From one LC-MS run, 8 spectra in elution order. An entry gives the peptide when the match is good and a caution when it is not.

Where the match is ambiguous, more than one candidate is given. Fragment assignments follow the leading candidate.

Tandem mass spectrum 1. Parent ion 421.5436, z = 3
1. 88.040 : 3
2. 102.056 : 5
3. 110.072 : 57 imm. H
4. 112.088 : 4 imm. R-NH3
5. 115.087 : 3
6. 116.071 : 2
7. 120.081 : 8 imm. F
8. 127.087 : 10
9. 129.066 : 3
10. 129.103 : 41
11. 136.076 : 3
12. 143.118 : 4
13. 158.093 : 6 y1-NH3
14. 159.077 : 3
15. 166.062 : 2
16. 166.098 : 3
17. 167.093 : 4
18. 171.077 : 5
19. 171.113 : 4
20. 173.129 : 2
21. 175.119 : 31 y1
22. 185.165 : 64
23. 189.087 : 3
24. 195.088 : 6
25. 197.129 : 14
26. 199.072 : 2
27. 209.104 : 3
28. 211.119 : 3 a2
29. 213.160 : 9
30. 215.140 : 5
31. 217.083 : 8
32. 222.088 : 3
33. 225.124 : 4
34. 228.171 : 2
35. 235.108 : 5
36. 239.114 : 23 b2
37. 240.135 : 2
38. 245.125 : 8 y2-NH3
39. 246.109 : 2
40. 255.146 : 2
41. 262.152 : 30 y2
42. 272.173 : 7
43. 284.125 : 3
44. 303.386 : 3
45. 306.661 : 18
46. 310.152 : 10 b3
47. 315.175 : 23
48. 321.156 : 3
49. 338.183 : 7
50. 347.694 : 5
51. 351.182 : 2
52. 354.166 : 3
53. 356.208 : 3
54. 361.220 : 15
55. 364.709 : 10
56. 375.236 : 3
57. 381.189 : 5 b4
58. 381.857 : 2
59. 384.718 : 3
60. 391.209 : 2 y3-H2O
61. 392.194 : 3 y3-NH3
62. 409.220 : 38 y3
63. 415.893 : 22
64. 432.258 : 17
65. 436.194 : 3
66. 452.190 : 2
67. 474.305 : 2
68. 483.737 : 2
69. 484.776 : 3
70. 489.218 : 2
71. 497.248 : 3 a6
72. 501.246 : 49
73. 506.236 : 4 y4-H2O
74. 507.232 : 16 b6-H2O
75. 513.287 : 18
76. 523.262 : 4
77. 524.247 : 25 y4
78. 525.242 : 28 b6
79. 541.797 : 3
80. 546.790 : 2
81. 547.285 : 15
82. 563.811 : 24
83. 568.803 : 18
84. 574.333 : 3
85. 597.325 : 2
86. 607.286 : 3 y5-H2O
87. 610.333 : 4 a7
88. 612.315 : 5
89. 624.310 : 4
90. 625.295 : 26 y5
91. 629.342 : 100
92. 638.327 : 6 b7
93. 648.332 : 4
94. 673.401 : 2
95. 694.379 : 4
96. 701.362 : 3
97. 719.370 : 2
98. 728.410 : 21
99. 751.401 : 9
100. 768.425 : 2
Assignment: THAASGITN[Deamidated]FSR - 0.99
PTMs: deamidation on N9
Calculated mass: 1261.6051 Da
Cleavages seen: 9 of 11
Organism: Methanococcus maripaludis
Precursor neutral mass: 1261.609 Da
Order not fixed by the main ion series: T1-H2, S5-G6

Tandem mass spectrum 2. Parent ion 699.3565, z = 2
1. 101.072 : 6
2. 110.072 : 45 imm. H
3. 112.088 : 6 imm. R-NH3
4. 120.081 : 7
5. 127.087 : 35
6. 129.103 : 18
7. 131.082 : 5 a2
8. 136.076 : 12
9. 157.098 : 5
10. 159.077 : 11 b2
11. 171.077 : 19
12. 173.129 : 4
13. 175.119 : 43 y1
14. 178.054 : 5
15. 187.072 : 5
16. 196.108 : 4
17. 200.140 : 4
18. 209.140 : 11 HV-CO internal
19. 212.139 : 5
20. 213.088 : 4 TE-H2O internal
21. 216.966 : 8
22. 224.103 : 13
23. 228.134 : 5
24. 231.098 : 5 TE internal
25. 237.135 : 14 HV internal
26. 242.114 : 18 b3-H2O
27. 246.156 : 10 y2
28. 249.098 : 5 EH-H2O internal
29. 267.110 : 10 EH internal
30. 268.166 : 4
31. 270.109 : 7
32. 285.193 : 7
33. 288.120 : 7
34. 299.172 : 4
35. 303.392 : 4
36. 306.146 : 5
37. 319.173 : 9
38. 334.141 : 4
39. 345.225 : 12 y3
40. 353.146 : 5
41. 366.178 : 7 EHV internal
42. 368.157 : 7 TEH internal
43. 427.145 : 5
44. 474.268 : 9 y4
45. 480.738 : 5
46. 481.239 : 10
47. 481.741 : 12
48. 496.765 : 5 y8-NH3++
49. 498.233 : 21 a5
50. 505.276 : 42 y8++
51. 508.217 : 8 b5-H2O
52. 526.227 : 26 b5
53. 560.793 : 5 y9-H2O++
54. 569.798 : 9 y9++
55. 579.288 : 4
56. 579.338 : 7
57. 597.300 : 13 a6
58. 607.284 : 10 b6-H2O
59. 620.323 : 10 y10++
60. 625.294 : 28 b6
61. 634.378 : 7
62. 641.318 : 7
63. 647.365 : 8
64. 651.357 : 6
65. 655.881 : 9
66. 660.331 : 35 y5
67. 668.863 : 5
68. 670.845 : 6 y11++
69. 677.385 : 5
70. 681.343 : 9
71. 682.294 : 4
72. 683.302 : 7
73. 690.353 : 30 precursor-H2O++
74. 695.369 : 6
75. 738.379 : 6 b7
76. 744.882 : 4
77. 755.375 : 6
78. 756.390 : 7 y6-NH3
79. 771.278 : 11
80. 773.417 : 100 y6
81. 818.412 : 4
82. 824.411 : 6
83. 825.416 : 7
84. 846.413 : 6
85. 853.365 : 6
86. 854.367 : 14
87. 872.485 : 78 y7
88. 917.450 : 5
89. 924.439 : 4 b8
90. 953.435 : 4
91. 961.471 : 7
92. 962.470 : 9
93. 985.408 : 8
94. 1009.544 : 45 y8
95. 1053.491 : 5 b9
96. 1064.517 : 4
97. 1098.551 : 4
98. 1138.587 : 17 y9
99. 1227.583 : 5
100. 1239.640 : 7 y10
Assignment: GTTEHVIE[Carbamidomethyl]EVAR - 0.90
PTMs: carbamidomethylation on E8
Calculated mass: 1396.6947 Da
Cleavages seen: 11 of 11
Precursor neutral mass: 1396.698 Da
Order not fixed by the main ion series: none

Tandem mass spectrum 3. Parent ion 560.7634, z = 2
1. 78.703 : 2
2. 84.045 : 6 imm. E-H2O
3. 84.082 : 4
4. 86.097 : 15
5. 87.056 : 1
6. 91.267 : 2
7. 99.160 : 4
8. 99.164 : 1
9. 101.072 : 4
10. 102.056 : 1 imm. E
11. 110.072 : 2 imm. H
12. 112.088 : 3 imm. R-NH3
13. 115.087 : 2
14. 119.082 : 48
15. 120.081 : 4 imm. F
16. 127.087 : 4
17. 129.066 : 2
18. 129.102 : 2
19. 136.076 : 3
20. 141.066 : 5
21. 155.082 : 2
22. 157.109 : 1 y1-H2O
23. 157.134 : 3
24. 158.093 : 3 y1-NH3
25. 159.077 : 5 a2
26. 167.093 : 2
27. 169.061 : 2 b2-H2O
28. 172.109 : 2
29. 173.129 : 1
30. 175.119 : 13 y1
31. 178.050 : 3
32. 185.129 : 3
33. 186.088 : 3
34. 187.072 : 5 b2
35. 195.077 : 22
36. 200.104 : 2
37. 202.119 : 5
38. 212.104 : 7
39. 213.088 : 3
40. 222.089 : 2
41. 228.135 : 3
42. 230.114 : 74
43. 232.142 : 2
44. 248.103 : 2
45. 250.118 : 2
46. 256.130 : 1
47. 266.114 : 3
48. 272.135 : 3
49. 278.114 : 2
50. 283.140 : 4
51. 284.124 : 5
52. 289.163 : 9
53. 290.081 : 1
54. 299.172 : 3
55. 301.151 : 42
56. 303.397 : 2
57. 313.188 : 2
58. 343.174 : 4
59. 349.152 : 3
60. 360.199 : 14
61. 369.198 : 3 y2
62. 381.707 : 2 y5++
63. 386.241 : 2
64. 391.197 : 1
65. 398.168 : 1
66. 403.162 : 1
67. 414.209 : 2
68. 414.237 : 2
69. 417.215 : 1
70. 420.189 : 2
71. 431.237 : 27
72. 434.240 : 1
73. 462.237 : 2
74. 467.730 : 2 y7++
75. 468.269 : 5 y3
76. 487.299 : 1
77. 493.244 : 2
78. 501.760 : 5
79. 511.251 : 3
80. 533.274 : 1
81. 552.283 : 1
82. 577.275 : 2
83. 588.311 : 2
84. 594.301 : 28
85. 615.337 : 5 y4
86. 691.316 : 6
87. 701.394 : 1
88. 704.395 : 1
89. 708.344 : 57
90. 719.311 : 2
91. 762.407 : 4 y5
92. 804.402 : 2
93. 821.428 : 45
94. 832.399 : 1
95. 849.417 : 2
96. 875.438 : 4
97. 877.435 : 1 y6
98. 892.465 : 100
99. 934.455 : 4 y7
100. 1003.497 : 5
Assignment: GEGDFFVH[Carbamidomethyl]R - 0.40; alternatively something unlisted - 0.60
Precursor neutral mass: 1119.512 Da

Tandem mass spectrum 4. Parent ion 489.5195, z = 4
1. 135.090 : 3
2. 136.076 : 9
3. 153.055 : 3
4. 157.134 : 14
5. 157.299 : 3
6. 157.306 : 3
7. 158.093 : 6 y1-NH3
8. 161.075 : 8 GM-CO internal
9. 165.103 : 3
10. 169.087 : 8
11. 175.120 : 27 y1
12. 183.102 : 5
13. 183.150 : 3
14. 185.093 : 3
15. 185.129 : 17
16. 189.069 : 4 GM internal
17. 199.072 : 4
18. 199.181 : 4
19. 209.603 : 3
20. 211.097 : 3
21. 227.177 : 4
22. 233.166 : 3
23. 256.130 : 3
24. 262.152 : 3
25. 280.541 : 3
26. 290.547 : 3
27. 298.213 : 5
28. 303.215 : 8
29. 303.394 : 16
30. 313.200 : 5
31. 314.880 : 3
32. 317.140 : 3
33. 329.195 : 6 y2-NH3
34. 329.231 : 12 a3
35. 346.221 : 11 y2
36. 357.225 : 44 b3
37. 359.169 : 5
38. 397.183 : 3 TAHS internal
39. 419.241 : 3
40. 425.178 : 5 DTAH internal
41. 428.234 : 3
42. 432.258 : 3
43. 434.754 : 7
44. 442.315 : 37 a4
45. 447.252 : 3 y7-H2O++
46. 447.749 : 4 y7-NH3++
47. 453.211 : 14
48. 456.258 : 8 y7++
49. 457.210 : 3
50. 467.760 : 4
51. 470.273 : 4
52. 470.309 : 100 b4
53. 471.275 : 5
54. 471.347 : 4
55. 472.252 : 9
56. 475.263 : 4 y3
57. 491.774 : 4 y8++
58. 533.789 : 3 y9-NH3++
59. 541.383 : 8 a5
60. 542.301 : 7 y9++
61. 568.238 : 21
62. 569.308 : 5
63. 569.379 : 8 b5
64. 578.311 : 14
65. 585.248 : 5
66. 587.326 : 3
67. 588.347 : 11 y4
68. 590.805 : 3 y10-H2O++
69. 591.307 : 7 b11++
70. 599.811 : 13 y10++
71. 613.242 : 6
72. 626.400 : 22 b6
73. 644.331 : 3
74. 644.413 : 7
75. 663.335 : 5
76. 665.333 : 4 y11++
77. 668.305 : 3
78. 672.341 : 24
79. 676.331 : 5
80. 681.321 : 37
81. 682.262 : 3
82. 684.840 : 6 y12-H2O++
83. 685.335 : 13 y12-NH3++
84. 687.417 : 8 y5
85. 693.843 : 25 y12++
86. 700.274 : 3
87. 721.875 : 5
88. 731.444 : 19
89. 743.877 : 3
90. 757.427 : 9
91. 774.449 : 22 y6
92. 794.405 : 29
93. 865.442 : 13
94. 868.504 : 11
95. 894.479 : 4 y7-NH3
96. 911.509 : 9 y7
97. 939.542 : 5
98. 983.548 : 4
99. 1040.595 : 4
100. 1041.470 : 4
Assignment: RTVIVGMDTAHSVLEK[Carbamyl]R - 0.85; alternatively something unlisted - 0.15
PTMs: carbamylation on K16
Calculated mass: 1954.0418 Da
Cleavages seen: 14 of 16
Precursor neutral mass: 1954.049 Da
Order not fixed by the main ion series: R1-V3

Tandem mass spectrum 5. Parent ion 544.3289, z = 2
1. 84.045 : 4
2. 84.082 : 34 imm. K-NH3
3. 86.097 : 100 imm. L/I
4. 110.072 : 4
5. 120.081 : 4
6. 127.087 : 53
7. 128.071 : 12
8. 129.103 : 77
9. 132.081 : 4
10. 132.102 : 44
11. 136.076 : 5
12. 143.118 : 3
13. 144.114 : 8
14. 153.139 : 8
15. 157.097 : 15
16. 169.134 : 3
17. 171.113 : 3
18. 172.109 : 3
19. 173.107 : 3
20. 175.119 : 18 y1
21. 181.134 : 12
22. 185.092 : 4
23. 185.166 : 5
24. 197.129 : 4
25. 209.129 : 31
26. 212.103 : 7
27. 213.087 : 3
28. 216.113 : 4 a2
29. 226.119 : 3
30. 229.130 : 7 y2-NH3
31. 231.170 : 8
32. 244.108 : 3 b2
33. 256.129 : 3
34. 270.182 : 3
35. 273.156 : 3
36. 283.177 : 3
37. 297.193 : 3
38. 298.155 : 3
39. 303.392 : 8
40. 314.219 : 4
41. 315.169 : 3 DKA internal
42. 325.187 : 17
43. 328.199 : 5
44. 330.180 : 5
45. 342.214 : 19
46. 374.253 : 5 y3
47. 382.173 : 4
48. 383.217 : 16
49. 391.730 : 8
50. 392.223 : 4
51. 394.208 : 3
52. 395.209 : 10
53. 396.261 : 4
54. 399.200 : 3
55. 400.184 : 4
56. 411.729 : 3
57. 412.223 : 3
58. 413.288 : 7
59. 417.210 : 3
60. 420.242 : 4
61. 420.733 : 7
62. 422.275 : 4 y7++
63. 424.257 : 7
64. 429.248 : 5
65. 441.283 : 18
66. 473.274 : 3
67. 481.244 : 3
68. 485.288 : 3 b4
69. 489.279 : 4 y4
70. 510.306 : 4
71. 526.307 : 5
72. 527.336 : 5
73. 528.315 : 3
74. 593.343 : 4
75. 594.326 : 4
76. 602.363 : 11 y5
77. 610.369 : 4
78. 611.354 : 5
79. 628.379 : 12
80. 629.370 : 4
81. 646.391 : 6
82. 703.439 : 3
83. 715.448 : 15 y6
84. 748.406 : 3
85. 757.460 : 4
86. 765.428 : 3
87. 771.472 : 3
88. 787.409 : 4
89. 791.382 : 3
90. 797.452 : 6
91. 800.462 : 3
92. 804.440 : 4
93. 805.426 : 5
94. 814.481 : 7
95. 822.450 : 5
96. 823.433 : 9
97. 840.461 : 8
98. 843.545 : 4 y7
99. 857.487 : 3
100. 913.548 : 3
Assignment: GWKLIDKAR isolated at M+1 - 0.85; alternatively something unlisted - 0.15
PTMs: none
Calculated mass: 1085.6346 Da
Cleavages seen: 6 of 8
Precursor neutral mass: 1086.643 Da (M+1 peak)
Order not fixed by the main ion series: G1-W2, K7-A8

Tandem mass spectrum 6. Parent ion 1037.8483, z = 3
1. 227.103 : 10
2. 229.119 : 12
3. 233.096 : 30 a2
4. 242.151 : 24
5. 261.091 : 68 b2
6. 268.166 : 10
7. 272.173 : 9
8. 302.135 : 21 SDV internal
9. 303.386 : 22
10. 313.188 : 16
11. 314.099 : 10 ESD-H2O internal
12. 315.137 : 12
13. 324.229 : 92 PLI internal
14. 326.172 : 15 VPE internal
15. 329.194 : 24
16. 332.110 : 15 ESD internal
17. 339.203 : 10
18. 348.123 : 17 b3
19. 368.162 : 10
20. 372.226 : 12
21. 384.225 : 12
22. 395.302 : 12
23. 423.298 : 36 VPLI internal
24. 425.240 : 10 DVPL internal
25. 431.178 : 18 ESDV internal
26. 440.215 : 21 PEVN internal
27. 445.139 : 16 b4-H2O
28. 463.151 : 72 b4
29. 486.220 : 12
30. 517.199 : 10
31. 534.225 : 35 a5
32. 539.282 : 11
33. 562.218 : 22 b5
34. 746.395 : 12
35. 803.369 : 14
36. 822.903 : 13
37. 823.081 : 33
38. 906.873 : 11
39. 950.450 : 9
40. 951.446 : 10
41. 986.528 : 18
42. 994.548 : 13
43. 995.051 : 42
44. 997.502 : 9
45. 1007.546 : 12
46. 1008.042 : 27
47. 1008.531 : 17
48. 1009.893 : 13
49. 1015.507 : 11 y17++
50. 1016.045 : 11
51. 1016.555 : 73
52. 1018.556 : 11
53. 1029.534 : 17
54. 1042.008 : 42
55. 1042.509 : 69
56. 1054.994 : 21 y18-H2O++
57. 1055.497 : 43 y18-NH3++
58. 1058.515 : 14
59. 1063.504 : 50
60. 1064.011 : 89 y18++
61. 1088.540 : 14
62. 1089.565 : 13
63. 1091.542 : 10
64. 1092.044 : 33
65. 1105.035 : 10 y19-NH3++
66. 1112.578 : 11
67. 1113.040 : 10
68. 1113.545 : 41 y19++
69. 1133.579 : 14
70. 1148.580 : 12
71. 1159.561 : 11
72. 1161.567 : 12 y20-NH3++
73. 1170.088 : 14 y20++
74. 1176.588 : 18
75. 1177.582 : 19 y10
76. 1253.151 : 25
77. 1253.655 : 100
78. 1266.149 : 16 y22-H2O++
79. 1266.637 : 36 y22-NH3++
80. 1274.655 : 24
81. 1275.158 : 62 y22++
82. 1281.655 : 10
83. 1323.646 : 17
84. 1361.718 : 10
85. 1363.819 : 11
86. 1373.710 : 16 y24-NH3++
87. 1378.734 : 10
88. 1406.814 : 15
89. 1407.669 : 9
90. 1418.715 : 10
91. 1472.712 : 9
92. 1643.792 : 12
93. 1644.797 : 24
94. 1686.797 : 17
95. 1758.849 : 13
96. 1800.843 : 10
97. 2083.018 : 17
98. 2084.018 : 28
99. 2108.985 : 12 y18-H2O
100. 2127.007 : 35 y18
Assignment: MESDVPLIVPEVNPEHFGM[Oxidation]LEVQKSNR isolated at M+1 - 0.90
PTMs: oxidation on M19
Calculated mass: 3109.5213 Da
Cleavages seen: 9 of 26
Organism: Methanococcus maripaludis
Precursor neutral mass: 3110.523 Da (M+1 peak)
Order not fixed by the main ion series: M1-E2, P6-L7, E11-F17, G18-R27

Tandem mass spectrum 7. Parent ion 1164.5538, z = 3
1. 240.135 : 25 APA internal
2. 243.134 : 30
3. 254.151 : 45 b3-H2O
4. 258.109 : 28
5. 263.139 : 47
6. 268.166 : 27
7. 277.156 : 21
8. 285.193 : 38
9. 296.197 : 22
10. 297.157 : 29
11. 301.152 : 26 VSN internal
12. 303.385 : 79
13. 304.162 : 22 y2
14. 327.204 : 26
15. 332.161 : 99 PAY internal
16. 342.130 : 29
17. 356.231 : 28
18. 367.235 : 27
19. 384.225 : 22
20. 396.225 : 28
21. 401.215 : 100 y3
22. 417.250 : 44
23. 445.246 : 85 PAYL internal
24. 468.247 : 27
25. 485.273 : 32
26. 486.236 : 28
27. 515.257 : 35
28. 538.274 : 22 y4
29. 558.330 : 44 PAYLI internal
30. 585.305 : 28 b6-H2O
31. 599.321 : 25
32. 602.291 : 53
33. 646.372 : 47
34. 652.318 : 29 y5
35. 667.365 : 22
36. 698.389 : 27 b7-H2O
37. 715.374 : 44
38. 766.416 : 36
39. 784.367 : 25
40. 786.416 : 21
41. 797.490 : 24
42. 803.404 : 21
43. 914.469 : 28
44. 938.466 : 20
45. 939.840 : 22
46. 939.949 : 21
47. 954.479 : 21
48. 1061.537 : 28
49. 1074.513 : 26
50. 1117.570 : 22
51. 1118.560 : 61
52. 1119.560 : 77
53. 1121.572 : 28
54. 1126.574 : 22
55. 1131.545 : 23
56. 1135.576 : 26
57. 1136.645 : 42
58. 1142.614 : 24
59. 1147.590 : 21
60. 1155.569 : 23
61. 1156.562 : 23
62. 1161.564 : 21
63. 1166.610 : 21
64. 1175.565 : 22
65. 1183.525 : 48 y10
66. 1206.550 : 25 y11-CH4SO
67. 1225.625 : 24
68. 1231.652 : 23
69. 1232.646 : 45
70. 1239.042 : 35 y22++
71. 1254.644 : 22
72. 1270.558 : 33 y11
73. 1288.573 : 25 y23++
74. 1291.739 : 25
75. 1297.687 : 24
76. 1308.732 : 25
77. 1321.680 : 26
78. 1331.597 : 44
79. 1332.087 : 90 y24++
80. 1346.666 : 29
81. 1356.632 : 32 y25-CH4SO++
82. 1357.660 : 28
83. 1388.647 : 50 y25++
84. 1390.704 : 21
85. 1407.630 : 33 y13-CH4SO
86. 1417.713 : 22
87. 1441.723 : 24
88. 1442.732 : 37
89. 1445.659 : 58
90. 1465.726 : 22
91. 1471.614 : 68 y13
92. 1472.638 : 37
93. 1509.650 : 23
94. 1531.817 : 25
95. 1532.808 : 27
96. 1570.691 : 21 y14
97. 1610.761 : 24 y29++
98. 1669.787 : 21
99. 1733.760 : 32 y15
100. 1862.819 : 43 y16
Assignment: VTAPAYLISVAEN[Deamidated]DAIEYVSNSPM[Oxidation]ASENHPER - 0.80; alternatively something unlisted - 0.20
Precursor neutral mass: 3490.640 Da

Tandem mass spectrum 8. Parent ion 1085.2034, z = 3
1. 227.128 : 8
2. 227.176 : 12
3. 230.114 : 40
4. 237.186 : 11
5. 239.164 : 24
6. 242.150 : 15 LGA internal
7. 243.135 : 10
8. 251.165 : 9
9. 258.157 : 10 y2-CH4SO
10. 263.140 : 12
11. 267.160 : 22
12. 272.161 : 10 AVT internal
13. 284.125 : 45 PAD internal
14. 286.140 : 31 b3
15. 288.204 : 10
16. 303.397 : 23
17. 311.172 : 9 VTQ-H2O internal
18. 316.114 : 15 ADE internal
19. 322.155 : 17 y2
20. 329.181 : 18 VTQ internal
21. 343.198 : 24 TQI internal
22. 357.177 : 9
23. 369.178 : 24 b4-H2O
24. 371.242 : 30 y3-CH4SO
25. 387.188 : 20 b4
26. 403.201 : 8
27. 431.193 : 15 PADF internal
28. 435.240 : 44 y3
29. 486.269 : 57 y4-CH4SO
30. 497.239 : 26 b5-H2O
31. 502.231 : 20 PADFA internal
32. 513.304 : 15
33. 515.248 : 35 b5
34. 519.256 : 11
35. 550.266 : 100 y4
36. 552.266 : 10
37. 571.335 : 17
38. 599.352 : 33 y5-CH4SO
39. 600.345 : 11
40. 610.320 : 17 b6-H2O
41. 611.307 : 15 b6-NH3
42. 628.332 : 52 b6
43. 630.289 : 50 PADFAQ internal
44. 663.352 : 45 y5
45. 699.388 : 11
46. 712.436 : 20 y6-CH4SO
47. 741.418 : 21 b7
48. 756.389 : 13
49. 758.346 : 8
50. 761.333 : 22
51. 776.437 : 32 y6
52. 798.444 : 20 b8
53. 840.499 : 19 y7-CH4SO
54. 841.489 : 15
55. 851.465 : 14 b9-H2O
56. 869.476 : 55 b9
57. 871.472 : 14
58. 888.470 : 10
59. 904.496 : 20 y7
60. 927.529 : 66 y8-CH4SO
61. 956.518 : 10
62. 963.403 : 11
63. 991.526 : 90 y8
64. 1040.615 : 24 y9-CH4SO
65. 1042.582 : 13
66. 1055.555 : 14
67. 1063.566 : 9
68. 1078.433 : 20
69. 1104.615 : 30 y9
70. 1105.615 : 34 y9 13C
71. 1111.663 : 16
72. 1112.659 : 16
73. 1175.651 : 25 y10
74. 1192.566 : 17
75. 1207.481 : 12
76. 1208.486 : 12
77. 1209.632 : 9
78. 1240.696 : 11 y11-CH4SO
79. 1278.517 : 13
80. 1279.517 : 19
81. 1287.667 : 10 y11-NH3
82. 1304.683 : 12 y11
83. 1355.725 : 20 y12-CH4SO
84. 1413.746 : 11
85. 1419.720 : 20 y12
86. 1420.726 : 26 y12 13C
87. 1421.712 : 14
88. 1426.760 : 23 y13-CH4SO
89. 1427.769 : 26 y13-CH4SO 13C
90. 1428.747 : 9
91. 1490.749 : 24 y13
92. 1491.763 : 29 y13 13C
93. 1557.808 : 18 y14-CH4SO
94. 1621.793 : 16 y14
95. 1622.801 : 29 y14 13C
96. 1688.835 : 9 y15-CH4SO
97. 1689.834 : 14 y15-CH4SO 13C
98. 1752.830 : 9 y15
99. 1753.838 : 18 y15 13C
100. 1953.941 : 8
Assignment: DAVTQILGAPADFAQMMADEAISQILDLM[Oxidation]R isolated at M+3 - 0.98
PTMs: oxidation on M29
Calculated mass: 3249.5720 Da
Cleavages seen: 21 of 29
Organism: Methanococcus maripaludis
Precursor neutral mass: 3252.588 Da (M+3 peak)
Order not fixed by the main ion series: D1-V3, P10-Q15, M29-R30

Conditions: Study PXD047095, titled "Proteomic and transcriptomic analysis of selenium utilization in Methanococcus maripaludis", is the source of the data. The sample originates from Methanococcus maripaludis. Recorded for this sample: strain: JJ (DSM 2067); genome: CP026606; material: cells; medium: McSe medium. The proteins had been digested by trypsin. Precursors were fragmented using HCD; instrument: Q Exactive.